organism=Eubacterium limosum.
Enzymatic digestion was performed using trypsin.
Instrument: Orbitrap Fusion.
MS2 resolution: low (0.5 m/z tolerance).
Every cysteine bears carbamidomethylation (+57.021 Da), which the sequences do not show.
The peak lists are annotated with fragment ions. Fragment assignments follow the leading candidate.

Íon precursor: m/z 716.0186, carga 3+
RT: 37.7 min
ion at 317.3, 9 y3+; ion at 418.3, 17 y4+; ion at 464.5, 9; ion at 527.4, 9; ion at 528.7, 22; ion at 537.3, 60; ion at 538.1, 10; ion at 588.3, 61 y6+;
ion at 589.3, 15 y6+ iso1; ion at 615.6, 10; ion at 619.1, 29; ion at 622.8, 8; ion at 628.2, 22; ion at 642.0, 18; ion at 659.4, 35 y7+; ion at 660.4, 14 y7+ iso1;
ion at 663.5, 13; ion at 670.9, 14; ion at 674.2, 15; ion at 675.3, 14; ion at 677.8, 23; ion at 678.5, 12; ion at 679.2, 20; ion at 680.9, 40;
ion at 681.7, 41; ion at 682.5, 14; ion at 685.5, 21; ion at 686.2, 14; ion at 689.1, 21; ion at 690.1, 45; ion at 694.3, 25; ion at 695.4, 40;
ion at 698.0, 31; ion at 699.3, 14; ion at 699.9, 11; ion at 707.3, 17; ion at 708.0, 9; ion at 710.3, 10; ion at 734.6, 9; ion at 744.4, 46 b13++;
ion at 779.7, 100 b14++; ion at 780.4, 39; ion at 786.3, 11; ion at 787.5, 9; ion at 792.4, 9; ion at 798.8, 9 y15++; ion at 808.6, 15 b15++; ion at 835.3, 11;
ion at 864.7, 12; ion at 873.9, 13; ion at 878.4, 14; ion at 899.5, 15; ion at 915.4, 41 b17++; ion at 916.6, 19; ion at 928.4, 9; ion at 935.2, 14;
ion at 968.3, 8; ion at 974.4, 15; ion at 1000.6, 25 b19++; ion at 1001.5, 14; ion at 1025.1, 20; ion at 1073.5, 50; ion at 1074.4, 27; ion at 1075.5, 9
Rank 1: YSGEICGYITEDVAGLTGLK
Confidence: 90%
Molecular formula: C94H148N22O33S
Calculated monoisotopic mass: 2145.0300 Da
Error: +1.9 ppm
Source protein: Carbohydrate kinase (B2M23_20665, A0AAC9QXZ4)
Residues: 213-232
Species: Eubacterium limosum
Observed mass: 2145.034 Da
Residues the ladder does not order: Y1-I5, C6-V13, G18-L19